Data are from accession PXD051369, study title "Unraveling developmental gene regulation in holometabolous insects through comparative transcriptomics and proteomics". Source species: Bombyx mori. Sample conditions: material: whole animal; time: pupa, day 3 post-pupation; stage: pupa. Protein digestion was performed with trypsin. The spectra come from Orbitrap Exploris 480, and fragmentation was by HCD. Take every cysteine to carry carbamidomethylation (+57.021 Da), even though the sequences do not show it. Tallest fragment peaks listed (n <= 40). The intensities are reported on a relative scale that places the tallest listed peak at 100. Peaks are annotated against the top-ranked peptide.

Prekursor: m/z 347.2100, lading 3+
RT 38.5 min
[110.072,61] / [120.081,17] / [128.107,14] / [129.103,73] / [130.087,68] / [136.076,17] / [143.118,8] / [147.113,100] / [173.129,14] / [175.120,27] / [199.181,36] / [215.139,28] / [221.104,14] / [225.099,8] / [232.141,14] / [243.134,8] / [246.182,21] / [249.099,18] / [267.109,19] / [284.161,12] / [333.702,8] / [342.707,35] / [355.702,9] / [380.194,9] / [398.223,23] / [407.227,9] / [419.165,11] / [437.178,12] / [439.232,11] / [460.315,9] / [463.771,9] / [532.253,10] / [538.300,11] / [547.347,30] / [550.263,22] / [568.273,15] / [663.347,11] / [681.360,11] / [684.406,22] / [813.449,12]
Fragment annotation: y1 +K (147.113) | y2 +V (246.182) | y4 +TL (460.315) | y5 +S (547.347) | y6 +H (684.406) | y6^2 (342.707) | y7 +E (813.449) | y7^2 (407.227) | y8^2 +I (463.771) | b6 (681.360) | y1-H2O (129.103) | y1-NH3 (130.087) | y6-H2O^2 (333.702) | y7-H2O^2 (398.223) | b6-H2O (663.347) | a2 (199.181) | internal TL (215.139) | internal HS (225.099) | internal IE (243.134) | internal EH-H2O (249.099) | internal EH (267.109) | internal IEH (380.194) | internal HSTL (439.232) | imm(H) (110.072)
Proposed sequence: LIEHSTLVK
Probability: 99%
Competing matches: none
Modifications: none; Mass error: +0.8 ppm; Intensity explained: 74%; Order not shown by the fragments: none